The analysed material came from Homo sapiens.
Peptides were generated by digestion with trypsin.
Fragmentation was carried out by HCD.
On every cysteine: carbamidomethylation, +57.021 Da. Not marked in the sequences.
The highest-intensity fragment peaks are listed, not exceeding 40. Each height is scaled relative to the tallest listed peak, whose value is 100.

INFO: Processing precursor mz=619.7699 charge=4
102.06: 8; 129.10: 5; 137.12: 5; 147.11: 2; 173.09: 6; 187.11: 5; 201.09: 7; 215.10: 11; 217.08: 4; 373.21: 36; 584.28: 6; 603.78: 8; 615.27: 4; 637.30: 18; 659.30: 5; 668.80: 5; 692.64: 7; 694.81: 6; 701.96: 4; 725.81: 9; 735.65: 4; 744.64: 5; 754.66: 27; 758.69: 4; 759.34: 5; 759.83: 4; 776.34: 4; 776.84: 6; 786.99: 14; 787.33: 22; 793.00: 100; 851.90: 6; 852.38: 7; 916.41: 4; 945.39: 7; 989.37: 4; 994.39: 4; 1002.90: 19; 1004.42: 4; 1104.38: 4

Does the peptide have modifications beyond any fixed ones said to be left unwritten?
No modifications to list.

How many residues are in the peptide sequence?
A total of 22 residues.

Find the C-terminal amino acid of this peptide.
That is lysine (K).

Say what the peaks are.
y21³⁺ 793.00, y3 373.21, y20³⁺ 754.66, y11²⁺ 637.30, b2 215.10, Imm-E 102.06, y18³⁺ 692.64, y15²⁺ 851.90, y12²⁺ 694.81, y13²⁺ 759.34, y3²⁺ 187.11, y1-H2O 129.10, p-H2O⁴⁺ 615.27, b19³⁺ 701.96, y16²⁺ 916.41, y19³⁺ 735.65, y1 147.11

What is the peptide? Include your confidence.
VDGEDEEGKEDGREEGKEDPEK
Probability correct: 0.99

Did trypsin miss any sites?
3 found, after K9, R13 and K17.